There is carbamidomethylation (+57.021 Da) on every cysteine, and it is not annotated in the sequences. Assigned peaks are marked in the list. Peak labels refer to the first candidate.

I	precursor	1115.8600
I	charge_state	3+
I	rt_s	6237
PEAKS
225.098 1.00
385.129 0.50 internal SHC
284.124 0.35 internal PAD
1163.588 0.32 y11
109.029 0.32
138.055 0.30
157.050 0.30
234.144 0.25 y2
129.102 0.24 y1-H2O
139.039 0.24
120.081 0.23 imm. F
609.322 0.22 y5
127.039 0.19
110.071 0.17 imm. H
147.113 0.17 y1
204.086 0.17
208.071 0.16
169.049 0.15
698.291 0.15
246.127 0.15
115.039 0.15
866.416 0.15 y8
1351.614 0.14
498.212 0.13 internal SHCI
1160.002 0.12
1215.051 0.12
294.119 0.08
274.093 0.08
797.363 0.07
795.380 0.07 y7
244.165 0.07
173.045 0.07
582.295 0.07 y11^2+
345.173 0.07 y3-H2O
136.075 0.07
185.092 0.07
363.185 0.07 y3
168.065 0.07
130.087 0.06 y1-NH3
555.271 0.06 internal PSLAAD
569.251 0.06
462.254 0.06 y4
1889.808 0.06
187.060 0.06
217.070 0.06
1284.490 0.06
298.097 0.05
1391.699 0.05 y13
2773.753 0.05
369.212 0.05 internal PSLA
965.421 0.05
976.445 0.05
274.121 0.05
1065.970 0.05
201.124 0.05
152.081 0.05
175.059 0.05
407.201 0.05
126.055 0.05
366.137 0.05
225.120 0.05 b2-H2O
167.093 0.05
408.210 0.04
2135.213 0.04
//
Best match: LEKSHCIAEVENDEMPADLPSLAADFVESK via the M+1 peak (confidence 80%); alternatively LEKSHCIAEVEN(deam)DEMPADLPSLAADFVESK (confidence 10%)
Taxon: Homo sapiens

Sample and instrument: This sample is of Homo sapiens origin. The study maps proteome changes in primary human peripheral blood mononuclear cells after inflammatory stimulation and after additional dexamethasone treatment. This dataset holds the secreted proteins (culture supernatant) of stimulated, dexamethasone-treated cells from three donors, each measured twice. Conditions of this sample: material: PBMC culture supernatant; treatment: inflammatory stimulation plus dexamethasone; method: Q Exactive LC-MS/MS. Ions fragmented via HCD.